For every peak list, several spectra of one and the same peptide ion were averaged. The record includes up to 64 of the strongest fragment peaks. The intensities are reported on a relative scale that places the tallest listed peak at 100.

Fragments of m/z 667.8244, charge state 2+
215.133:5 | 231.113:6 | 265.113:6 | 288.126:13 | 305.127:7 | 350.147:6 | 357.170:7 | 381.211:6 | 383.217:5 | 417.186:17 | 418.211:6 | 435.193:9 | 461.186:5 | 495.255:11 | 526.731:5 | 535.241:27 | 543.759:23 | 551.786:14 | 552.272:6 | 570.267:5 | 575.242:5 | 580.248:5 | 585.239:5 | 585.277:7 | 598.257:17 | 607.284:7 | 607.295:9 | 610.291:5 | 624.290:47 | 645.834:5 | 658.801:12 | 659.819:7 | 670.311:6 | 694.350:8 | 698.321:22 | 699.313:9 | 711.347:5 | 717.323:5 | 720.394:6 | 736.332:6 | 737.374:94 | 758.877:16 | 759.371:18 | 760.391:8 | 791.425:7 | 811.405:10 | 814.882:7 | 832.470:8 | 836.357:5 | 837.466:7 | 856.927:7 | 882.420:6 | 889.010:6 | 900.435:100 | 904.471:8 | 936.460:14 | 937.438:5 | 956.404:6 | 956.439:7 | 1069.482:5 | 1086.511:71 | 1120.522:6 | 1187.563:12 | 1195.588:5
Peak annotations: y3 = 381.211 | y4 = 495.255 | y5 = 624.290 | y6 = 737.374 | y7 = 900.435 | y8 = 1086.511 | y8 2+ = 543.759 | y9 = 1187.563 | b3 = 435.193 | b4 = 598.257 | b5 = 711.347 | y7-H2O = 882.420 | y8-NH3 = 1069.482 | y8-NH3 2+ = 535.241 | y9-H2O 2+ = 585.277 | b2-H2O = 231.113 | b3-H2O = 417.186 | b4-H2O = 580.248 | a4 = 570.267 | int TW = 288.126 | int WY = 350.147 | int IEN = 357.170
ID: FTWYIENFSK, probability 0.99
Formula: C66H87N13O17
Explained intensity: 61%
Cleavages seen: 7 of 9
Order not shown by the fragments: F8-K10

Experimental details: Origin (species): Zea mays. For these spectra the fragmentation method was CID.